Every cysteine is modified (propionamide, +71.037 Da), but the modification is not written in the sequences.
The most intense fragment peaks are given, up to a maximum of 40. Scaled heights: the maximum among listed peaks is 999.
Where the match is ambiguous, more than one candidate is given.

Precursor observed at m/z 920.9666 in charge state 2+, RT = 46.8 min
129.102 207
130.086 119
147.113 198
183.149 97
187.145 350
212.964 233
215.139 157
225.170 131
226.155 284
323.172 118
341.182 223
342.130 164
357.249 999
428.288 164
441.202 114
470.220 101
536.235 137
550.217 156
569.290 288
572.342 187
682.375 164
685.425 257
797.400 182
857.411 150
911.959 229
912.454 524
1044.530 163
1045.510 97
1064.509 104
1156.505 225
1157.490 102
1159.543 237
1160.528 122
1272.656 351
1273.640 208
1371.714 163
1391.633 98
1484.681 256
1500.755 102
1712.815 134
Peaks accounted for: 357.249 -> y3; 912.454 -> p-NH3++; 1272.656 -> y12; 569.290 -> b5; 226.155 -> b2; 685.425 -> y7; 1484.681 -> b14; 1159.543 -> y11; 911.959 -> p-H2O++; 1156.505 -> b10; 341.182 -> b3; 129.102 -> y1-H2O; 147.113 -> y1; 572.342 -> y6; 797.400 -> b7; 428.288 -> y4; 682.375 -> b6; 342.130 -> int PDE; 1044.530 -> y10; 1371.714 -> y13; 1712.815 -> y16; 130.086 -> y1-NH3; 323.172 -> b3-H2O; 441.202 -> int PDEV; 1500.755 -> y14; 470.220 -> b4
Interpretation: KPDEVLDDEDIGSAPLK
Certainty: 0.99
Other candidates: none in contention
PTMs: none
Molecular formula: C79H129N19O31
Monoisotopic mass: 1839.9102 Da
Share of listed intensity explained: 74%
Cleavages seen: 12 of 16
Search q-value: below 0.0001
Source protein: Basigin (BSG, F6RFP6)
Taxon: Bos taurus
Precursor neutral mass: 1839.919 Da
Residues the ladder does not order: D8-D10, G12-S13, P15-L16

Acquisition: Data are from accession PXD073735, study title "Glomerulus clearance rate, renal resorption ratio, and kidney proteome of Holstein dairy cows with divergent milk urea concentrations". The specimen is from Bos taurus. Conditions of this sample: strain: German Holstein; material: kidney cortex and medulla; medium: total mixed ration, 15% crude protein. Digestion enzyme: trypsin. The instrument was Q Exactive HF.